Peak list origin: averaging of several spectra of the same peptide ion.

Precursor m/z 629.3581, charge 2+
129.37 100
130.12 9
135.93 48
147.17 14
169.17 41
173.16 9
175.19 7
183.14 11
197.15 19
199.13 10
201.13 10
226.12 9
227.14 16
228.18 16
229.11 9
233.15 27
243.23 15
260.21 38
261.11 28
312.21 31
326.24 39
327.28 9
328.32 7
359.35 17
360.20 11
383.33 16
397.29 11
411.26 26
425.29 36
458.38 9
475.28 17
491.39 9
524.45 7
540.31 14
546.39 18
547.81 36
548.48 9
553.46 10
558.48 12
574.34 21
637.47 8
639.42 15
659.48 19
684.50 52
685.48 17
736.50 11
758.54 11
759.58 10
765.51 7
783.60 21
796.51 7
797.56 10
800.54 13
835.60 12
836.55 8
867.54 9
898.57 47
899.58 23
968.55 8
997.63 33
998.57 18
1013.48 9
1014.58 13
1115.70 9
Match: YPVDVPEVVKL
Reliability: 99%
Monoisotopic mass: 1256.7016 Da; Matched intensity: 34%; Bond coverage: 8 of 10
Peaks accounted for:
a2 233.15
y2-NH3 or b2-H2O 243.23
y2 260.21
y3 359.35
b3 360.20
y4 458.38
b4 475.28
a5 546.39
y10(2+) 547.81
b5 574.34
y6 684.50
y6 M+1 685.48
y7-H2O 765.51
y7 783.60
b7 800.54
y8 898.57
y9 997.63

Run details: Species sampled: Zea mays. Acquired with HCD fragmentation. MS2 resolution: low (0.5 m/z tolerance).